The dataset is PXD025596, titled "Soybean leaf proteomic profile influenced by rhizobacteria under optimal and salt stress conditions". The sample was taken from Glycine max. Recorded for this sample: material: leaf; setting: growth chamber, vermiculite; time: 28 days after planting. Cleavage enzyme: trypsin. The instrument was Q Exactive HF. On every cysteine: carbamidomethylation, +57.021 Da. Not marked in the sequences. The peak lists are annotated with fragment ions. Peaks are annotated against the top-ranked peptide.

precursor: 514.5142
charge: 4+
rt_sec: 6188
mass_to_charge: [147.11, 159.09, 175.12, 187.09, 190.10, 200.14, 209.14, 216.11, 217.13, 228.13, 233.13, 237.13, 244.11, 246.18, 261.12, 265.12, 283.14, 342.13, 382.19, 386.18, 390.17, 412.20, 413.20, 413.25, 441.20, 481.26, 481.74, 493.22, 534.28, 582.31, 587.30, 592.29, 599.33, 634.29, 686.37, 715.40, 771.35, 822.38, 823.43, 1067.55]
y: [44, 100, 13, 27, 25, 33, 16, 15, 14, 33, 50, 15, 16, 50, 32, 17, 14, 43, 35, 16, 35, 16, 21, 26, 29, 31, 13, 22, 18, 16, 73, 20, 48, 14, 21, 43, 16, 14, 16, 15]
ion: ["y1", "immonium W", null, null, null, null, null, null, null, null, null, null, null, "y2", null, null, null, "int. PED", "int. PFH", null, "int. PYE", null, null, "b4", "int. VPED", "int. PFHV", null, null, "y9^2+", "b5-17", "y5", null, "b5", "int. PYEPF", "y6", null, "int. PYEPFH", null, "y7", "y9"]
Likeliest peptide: KNLGWPYEPFHVPEDVK
Reliability: near certain, 99%
PTMs: none | Molecular formula: C98H139N23O26 | Mass error: +0.7 ppm | Intensity explained: 57% | Backbone bonds with an ion: 8 of 16 | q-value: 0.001 | Measured neutral mass: 2054.028 Da | Order taken from the database: K1-G4, P6-E8, P9-F10, P13-D15